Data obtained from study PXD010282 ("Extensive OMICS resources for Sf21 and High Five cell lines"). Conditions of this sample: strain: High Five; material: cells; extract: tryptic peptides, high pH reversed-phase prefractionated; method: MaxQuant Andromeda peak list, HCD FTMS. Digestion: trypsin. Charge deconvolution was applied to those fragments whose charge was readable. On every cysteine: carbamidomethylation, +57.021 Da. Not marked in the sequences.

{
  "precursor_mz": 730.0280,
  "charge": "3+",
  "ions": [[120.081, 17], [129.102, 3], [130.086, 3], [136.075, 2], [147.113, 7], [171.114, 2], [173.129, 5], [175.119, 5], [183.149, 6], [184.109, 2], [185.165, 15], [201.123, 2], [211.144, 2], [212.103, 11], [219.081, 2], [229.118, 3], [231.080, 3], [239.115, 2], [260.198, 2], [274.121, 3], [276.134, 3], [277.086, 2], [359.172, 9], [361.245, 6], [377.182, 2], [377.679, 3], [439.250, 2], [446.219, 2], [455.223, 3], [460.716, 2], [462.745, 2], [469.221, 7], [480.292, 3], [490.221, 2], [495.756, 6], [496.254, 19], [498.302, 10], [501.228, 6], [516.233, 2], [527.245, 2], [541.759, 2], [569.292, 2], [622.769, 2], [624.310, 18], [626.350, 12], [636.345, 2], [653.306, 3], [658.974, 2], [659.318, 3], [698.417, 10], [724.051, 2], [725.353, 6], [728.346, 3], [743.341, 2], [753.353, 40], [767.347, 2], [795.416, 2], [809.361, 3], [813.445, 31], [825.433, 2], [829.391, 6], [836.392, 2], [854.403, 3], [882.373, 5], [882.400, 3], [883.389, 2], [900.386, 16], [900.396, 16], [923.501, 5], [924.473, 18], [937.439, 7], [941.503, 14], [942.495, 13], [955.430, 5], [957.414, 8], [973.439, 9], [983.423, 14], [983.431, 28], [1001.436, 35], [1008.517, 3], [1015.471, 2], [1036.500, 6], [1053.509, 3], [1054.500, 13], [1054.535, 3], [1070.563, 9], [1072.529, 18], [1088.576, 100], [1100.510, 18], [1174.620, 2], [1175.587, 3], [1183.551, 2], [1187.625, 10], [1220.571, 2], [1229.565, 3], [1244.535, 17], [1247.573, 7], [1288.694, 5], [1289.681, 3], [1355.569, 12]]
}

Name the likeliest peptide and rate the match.
[Gln->pyro-Glu]-QRLDQEM[Oxidation]TVFQDSLHTLK - almost certain

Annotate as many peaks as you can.
1088.576  y9
753.353  b6
1001.436  b8
813.445  y7
496.254  b4
624.310  b5
1100.510  b9
924.473  y8-NH3
120.081  immonium F
900.386  b7
941.503  y8
983.423  b8-H2O
698.417  y6
498.302  y4
1187.625  y10
1070.563  y9-H2O
973.439  a8
1247.573  b10
147.113  y1
937.439  b8-CH4SO
501.228  b8++
725.353  a6
361.245  y3
1036.500  b9-CH4SO
173.129  int. TV-CO
1288.694  y11
882.373  b7-H2O
923.501  y8-H2O
276.134  int. FQ
129.102  y1-H2O
130.086  y1-NH3
1229.565  b10-H2O
480.292  y4-H2O
229.118  int. LD
836.392  b7-CH4SO
377.182  b6++
462.745  y8-NH3++
239.115  int. HT
260.198  y2
201.123  int. TV
541.759  b9-H2O++
277.086  int. EM[Oxidation]
636.345  y11-NH3++